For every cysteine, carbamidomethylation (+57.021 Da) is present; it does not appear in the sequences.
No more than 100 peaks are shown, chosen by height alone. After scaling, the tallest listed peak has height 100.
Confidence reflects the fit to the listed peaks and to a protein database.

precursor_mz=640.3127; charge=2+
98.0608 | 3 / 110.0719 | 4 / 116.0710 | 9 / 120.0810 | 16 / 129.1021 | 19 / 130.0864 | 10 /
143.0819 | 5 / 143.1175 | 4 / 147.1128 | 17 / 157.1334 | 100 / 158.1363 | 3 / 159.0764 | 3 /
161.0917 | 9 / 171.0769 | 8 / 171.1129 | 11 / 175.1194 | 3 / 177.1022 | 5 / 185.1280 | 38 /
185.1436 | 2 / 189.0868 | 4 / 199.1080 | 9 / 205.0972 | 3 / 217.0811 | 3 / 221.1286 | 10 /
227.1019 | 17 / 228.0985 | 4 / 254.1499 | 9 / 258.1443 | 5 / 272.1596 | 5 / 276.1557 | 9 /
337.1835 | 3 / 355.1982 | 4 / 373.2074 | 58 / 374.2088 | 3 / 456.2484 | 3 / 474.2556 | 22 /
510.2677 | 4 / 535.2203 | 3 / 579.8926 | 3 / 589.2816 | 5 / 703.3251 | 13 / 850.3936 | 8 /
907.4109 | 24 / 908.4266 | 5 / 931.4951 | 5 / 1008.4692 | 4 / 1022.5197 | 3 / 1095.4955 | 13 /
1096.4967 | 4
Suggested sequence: ALSTGFNDTPT(+27.99)K, probability 90%
Theoretical neutral mass: 1278.6092 Da
Error: +1.3 ppm
Intensity explained: 87%
Backbone bonds with an ion: 10 of 11
Stretches of unproven order: A1-L2
Annotated peaks: 120.0810 (Imm-F), 129.1021 (y1-H2O), 130.0864 (y1-NH3), 147.1128 (y1), 157.1334 (a2), 158.1363 (a2 13C), 159.0764 (internal-TG), 161.0917 (internal-ST-CO), 171.0769 (internal-ST-H2O), 171.1129 (internal-TP-CO), 177.1022 (internal-GF-CO), 185.1280 (b2), 189.0868 (internal-ST), 199.1080 (internal-TP), 205.0972 (internal-GF), 217.0811 (internal-DT), 227.1019 (internal-PT(+27.99)), 254.1499 (b3-H2O), 258.1443 (y2-H2O), 272.1596 (b3), 276.1557 (y2), 355.1982 (b4-H2O), 373.2074 (b4), 374.2088 (b4 13C), 456.2484 (y4-H2O), 474.2556 (y4), 589.2816 (y5), 703.3251 (y6), 850.3936 (y7), 907.4109 (b9), 1008.4692 (y9), 1095.4955 (y10), 1096.4967 (y10 13C)

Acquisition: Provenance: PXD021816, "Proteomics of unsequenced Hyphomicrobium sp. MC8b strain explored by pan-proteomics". Organism(s): Hyphomicrobium sp. MC8b. Sample conditions: strain: MC8b; material: cells; medium: mineral minimal medium; time: exponential phase; genome: PRJEB40967. Proteolytic enzyme: trypsin. Spectra were acquired on Q Exactive HF.